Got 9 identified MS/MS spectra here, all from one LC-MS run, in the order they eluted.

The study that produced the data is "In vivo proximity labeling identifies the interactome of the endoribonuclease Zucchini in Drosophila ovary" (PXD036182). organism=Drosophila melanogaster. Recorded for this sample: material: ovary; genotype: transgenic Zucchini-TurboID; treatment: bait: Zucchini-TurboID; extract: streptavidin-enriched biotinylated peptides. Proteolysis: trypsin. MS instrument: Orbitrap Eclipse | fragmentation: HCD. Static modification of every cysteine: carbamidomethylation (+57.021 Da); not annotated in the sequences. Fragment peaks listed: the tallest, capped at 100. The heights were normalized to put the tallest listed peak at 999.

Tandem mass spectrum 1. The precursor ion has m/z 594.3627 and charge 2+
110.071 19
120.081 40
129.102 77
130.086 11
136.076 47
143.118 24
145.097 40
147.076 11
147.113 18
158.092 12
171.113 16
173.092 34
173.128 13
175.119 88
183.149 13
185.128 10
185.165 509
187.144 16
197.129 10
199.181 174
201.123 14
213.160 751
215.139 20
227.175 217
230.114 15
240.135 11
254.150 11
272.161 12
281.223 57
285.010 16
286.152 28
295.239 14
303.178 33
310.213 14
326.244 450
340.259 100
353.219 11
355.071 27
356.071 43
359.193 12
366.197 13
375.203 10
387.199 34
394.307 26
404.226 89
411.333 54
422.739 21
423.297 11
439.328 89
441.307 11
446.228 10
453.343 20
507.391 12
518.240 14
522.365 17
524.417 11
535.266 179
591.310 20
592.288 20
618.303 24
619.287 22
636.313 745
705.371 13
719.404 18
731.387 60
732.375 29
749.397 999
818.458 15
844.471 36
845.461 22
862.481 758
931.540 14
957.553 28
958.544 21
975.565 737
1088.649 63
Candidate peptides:
1) VLLLLTMTQR (99%)
Mods: none | Formula: C53H98N14O14S | Error: +0.1 ppm | From protein: Protein lingerer (lig, Q86S05) | Position in protein: 89-98 | Neutral mass: 1186.711 Da
Assigned peaks:
y6+	749.397
y7+	862.481
b2+	213.160
y5+	636.313
y8+	975.565
a2+	185.165
b3+	326.244
int LL	227.175
y4+	535.266
int LL-CO	199.181
int LLL	340.259
b4+	439.328
y3+	404.226
y1+	175.119
y9+	1088.649
y6-H2O+	731.387
a4+	411.333
y7-H2O+	844.471
y3-NH3+	387.199
y2+	303.178
y6-NH3+	732.375
y8-H2O+	957.553
y2-NH3+	286.152
y5-H2O+	618.303
y5-NH3+	619.287
y7-NH3+	845.461
y8-NH3+	958.544
y7-H2O++	422.739
int LT	215.139
int LLLL	453.343
int LT-CO	187.144
int TQ	230.114
y4-NH3+	518.240
y6-H2O++	366.197
y1-NH3+	158.092
int LLLT	441.307
y6++	375.203
int LT-H2O	197.129

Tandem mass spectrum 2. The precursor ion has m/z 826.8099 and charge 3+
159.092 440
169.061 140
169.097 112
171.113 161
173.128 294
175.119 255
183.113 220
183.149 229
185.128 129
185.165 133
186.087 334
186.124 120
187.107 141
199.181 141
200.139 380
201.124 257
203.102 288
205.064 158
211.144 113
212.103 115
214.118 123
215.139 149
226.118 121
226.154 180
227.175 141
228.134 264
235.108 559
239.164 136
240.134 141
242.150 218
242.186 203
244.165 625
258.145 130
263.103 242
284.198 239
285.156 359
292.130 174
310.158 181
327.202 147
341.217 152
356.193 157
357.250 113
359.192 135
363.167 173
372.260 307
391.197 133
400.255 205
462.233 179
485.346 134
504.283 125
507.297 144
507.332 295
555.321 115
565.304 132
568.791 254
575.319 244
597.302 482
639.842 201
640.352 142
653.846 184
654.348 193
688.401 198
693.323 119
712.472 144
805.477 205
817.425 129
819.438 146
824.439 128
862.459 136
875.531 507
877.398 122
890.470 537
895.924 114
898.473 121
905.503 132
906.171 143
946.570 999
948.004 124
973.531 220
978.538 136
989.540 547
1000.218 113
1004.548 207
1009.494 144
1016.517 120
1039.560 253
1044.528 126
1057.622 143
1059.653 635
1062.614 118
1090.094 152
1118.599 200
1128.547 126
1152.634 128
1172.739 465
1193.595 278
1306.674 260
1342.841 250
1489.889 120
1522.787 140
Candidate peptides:
1) ANVAKATYAVM[Oxidation]GLLIAYQVLKPK (99%)
Mods: oxidation on M11 | Formula: C115H192N28O30S | Error: -0.0 ppm | From protein: Neb-cGP, isoform A (Neb-cGP, Q9W2U8) | Position in protein: 24-46 | Neutral mass: 2477.408 Da
Assigned peaks:
y8+	946.570
y9+	1059.653
y2+	244.165
b10+	989.540
b9+	890.470
y7+	875.531
b12++	597.302
y10+	1172.739
b3+	285.156
b2+	186.087
y3+	372.260
b12+	1193.595
b13+	1306.674
b11++	568.791
y12+	1342.841
y5-NH3++	284.198
p-CH4SO+++	805.477
b13++ isotope	654.348
b13++	653.846
y2-H2O+	226.154
int AYQV	462.233
int AYQ	363.167
b4+	356.193
int QVL	341.217
b8+	819.438
y6+	712.472
b2-NH3+	169.061
y4+	485.346
int YQV	391.197
int YQVL	504.283
b18++	948.004
y13+	1489.889
b6+	555.321

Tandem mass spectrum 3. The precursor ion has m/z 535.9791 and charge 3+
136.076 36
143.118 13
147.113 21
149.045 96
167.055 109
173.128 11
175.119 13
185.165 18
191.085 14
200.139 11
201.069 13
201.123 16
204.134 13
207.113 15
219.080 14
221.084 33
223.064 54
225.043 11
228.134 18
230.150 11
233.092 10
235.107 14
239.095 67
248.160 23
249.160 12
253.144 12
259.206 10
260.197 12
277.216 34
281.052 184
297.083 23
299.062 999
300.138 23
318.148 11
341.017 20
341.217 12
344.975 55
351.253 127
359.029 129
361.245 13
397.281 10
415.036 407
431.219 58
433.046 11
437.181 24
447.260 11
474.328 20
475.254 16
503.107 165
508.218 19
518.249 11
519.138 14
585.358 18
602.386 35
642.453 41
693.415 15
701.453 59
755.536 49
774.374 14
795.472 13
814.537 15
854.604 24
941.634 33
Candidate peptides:
1) FSVGLSGGSLVQLLTK (90%)
Mods: none | Formula: C73H124N18O22 | Error: +1.1 ppm | From protein: Probable 6-phosphogluconolactonase (Pgls, Q9VZ64) | Position in protein: 41-56 | Neutral mass: 1604.915 Da
Assigned peaks:
y6+	701.453
y5+	602.386
y2+	248.160
y1+	147.113
y4+	474.328
y5-NH3+	585.358
y7+	814.537
a2+	207.113
b9-H2O+	774.374
b2+	235.107
y3+	361.245
y2-H2O+	230.150

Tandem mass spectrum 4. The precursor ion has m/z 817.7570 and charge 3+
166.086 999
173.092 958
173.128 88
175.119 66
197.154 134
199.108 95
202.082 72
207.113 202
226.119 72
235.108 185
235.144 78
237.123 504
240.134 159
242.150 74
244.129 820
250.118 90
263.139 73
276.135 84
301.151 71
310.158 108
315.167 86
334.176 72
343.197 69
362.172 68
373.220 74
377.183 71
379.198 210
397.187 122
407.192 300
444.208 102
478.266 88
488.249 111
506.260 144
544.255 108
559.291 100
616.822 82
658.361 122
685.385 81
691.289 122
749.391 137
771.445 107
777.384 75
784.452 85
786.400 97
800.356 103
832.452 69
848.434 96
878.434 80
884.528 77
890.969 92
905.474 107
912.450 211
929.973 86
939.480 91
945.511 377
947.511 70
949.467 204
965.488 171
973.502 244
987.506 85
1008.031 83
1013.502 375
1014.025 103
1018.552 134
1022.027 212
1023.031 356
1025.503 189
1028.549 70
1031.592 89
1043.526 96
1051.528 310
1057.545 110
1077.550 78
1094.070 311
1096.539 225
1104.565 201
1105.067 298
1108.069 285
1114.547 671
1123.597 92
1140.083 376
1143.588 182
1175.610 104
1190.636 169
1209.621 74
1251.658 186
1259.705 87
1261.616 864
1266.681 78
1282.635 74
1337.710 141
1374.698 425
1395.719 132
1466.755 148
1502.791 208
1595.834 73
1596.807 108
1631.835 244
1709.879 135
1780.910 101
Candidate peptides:
1) TAAYVNSIEKIFTTYRDAGLAF (99%)
Mods: none | Formula: C113H171N27O34 | Error: +0.4 ppm | From protein: Glutamate dehydrogenase, mitochondrial (Gdh, P54385) | Position in protein: 541-562 | Neutral mass: 2450.249 Da
Assigned peaks:
y1+	166.086
b2+	173.092
y11+	1261.616
b3+	244.129
y10+	1114.547
y2+	237.123
y12+	1374.698
y20++	1140.083
y9+	1013.502
b18++	1023.031
b19++	1051.528
b4+	407.192
y19++ isotope	1105.067
b20++	1108.069
y17++	973.502
y14+	1631.835
y10-H2O+	1096.539
y8+	912.450
a4+	379.198
y13+	1502.791
b9+	949.467
int AY-CO	207.113
y19++	1104.565
int AY	235.108
b21++	1143.588
b11+	1190.636
b5+	506.260
b12+	1337.710
y7+	749.391
b5-H2O+	488.249
y21++	1175.610
b18-H2O++	1014.025
int NSIE	444.208
y5+	478.266
int NSI	315.167
b16++	929.973
b17++	987.506
b10+	1077.550
int YV-CO	235.144
int AGL	242.150
int YV	263.139
int NS	202.082
int AYV	334.176
b3-H2O+	226.119
int YVN	377.183
int VNS	301.151

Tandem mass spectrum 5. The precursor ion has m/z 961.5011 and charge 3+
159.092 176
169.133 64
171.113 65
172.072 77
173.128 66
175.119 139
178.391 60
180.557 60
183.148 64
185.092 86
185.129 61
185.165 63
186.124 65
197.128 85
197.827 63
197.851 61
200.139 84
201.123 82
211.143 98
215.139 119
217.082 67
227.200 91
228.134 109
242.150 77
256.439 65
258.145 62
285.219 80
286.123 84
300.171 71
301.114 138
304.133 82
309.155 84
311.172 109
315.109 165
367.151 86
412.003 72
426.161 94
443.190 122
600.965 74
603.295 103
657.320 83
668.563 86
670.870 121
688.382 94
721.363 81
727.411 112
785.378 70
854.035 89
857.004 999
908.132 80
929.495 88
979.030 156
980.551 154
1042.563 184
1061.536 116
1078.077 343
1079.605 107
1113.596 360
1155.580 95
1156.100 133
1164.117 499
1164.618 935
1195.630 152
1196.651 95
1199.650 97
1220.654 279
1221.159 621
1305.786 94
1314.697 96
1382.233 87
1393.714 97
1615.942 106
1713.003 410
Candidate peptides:
1) AANGEITAAQVNMFLRPFVTYIATQR (90%)
Mods: none | Formula: C129H204N36O37S | Error: -3.3 ppm | From protein: Ribosomal RNA processing protein 1 homolog (Nnp-1, Q9VJZ7) | Position in protein: 209-234 | Neutral mass: 2881.481 Da
Assigned peaks:
y20++ isotope	1164.618
y21++ isotope	1221.159
y20++	1164.117
y19++	1113.596
y18++	1078.077
y21++	1220.654
y17++	1042.563
y10+	1195.630
y1+	175.119
int NGE	301.114
b5+	443.190
b5-NH3+	426.161
b7+	657.320

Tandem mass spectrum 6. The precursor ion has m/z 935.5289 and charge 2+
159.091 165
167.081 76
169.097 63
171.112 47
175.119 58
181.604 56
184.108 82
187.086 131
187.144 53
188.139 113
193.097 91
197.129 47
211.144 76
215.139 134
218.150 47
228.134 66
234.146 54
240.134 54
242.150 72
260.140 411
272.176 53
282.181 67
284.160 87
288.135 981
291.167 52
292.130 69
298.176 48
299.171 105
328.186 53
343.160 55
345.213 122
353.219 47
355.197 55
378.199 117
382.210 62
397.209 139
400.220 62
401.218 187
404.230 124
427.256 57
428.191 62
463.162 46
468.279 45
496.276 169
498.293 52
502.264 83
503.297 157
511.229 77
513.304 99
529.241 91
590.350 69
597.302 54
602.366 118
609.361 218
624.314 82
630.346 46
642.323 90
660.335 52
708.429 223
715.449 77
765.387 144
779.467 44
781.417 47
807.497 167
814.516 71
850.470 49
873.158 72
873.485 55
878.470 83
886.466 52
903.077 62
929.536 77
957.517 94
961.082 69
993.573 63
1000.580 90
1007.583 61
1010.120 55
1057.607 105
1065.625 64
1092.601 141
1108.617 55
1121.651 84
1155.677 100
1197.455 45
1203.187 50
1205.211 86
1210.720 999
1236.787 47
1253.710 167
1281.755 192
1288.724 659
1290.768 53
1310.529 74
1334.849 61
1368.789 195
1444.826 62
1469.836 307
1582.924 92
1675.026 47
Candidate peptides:
1) TWITSAPIADVIVVWAK (99%)
Mods: none | Formula: C90H140N20O23 | Error: +1.7 ppm | From protein: glutaryl-CoA dehydrogenase (ETF) (152078_at, Q9VMC6) | Position in protein: 192-208 | Neutral mass: 1869.043 Da
Assigned peaks:
y11+	1210.720
b2+	288.135
a2+	260.140
y14+	1469.836
int PIADVI	609.361
y13+	1368.789
y12+	1281.755
b3+	401.218
int PIADV	496.276
W immonium	159.091
y4+	503.297
int PIAD	397.209
y3+	404.230
y5+	602.366
y15+	1582.924
y9+	1000.580
b6-H2O+	642.323
b4+	502.264
y6+	715.449
y8+	929.536
y7+	814.516
int API	282.181
int DVIV	427.256
int DVI	328.186
b6+	660.335
int APIA	353.219
y2+	218.150
Probably mixed in: GTGKWTAIAALQYGVPVTLIGEAVFSR (3+, m/z 935.85): y1+ 175.119, y7+ 765.387, y8+ 878.470, b10+ 957.517, y10+ 1092.601, y12+ 1288.724

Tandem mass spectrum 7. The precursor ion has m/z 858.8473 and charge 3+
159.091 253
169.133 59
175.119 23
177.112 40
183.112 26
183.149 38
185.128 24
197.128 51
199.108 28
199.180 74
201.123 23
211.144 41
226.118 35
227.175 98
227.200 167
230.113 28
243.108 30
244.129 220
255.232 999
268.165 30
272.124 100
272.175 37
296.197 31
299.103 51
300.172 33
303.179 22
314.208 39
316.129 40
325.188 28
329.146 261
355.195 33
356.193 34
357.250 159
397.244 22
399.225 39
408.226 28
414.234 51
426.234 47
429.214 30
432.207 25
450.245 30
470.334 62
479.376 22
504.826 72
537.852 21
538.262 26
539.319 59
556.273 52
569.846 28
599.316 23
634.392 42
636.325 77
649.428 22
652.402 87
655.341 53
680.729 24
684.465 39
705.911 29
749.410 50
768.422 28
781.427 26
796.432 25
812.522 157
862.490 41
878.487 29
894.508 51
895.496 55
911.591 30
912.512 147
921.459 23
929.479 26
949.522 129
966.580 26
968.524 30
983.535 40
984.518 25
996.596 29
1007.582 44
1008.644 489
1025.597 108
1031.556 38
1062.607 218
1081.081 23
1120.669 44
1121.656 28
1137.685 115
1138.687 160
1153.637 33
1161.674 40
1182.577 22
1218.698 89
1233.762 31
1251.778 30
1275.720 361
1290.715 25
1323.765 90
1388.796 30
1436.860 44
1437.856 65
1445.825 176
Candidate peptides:
1) ILSLTAANQLILWEPVGATLLPIK (99%)
Mods: none | Formula: C122H204N28O32 | Error: +0.2 ppm | From protein: Lethal(2) giant larvae protein (l(2)gl, P08111) | Position in protein: 97-120 | Neutral mass: 2573.520 Da
Assigned peaks:
y10+	1008.644
W immonium	159.091
int TAA	244.129
b11+	1138.687
y3+	357.250
y8+	812.522
b9+	912.512
y11+	1137.685
b10+	1025.597
b2+	227.175
y12+	1323.765
b7-H2O+	652.402
a2+	199.180
y10++	504.826
b13+	1437.856
y4+	470.334
int PVGATL	539.319
b9-NH3+	895.496
b9-H2O+	894.508
int PVGAT	426.234
y13+	1436.860
b11-H2O+	1120.669
b10-H2O+	1007.582
y6+	684.465
b3+	314.208
int TAA-H2O	226.118
int NQL	356.193
b12-H2O+	1233.762
b3-H2O+	296.197
y9+	911.591
int LWE	429.214
int PVGA	325.188
int GAT	230.113
b11-NH3+	1121.656

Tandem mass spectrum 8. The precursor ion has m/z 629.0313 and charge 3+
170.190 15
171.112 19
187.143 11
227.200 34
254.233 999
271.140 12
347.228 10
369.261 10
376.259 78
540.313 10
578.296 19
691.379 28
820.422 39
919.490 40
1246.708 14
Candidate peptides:
1) AVVGNVVLTLVEICASLK (90%)
Mods: only the fixed ones | Formula: C84H149N21O25S | Error: -1.8 ppm | From protein: HEAT repeat-containing protein 1 homolog (Heatr1, Q9VM75) | Position in protein: 1656-1673 | Neutral mass: 1884.072 Da
Assigned peaks:
y8+	919.490
y7+	820.422
y6+	691.379
b2+	171.112
y5+	578.296
y11+	1246.708
b6+	540.313
y3+	347.228

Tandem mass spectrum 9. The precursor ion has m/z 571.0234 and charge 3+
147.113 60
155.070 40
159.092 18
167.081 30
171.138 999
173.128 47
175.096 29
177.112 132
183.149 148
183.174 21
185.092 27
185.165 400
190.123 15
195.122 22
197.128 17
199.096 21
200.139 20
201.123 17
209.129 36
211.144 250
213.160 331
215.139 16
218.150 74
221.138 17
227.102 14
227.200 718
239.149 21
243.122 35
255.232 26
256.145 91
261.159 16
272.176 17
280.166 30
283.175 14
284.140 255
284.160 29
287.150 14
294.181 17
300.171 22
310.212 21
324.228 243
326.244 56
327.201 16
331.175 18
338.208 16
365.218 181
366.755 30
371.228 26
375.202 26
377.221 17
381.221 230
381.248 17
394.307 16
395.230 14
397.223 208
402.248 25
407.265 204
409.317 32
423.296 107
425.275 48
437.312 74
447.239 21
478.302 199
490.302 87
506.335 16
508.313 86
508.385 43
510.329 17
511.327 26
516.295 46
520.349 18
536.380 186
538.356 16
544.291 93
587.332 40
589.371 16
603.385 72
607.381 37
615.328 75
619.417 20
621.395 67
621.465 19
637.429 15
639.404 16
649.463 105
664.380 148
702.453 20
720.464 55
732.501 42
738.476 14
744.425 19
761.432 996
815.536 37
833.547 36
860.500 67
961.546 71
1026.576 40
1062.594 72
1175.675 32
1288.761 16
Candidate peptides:
1) LVLPLLTTVPWLFAK (99%)
Mods: none | Formula: C87H139N17O18 | Error: -0.0 ppm | From protein: Nidogen (Ndg, A1Z877) | Position in protein: 376-390 | Neutral mass: 1710.048 Da
Assigned peaks:
y6+	761.432
a2+	185.165
b2+	213.160
int LPL	324.228
y6++	381.221
int PWL	397.223
y4+	478.302
b5+	536.380
y3+	365.218
y5+	664.380
b4+	423.296
b6+	649.463
int PWLF	544.291
int PWLFA	615.328
y2+	218.150
int LPLL	437.312
y9+	1062.594
y8+	961.546
y7+	860.500
y1+	147.113
b3+	326.244
int PLLT	425.275
a5+	508.385
b7-H2O+	732.501
b8-H2O+	833.547
y10+	1175.675
int WLF	447.239
int VLP	310.212
y2-H2O+	200.139
a6+	621.465
W immonium	159.092
y2-NH3+	201.123
y11+	1288.761